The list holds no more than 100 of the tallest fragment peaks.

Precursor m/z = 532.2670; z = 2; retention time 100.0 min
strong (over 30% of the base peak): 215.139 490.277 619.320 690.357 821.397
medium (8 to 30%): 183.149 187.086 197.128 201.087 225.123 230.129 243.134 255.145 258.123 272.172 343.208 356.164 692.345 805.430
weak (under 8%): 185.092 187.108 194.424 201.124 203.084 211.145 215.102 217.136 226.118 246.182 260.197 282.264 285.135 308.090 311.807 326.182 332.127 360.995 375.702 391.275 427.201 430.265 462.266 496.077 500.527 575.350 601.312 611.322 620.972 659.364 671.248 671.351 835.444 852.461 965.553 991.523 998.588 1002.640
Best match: EIMAEFAPR [confident, 99%]
Modifications: none; Elemental formula: C47H74N12O14S; Monoisotopic mass: 1062.5168 Da; Precursor mass error: +2.5 ppm; Bond coverage: 6 of 8; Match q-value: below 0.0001; Source protein: UDP-glucose 4-epimerase (galE, Q8KGE4); Species: Chlorobaculum tepidum; Precursor neutral mass: 1062.519 Da
Fragment assignments:
  201.087 internal-AE
  203.084 internal-MA
  215.139 a2
  225.123 b2-H2O
  243.134 b2
  255.145 y2-NH3
  272.172 y2
  326.182 y3-NH3
  332.127 internal-MAE
  343.208 y3
  356.164 b3-H2O
  427.201 b4-H2O
  490.277 y4
  601.312 y5-H2O
  619.320 y5
  690.357 y6
  821.397 y7

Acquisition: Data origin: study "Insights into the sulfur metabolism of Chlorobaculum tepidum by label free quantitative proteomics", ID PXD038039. Organism(s): Chlorobaculum tepidum TLS. Sample conditions: material: whole cell lysate; time: 20 hours post incubation. The sample was digested using trypsin. The fragmentation method was HCD.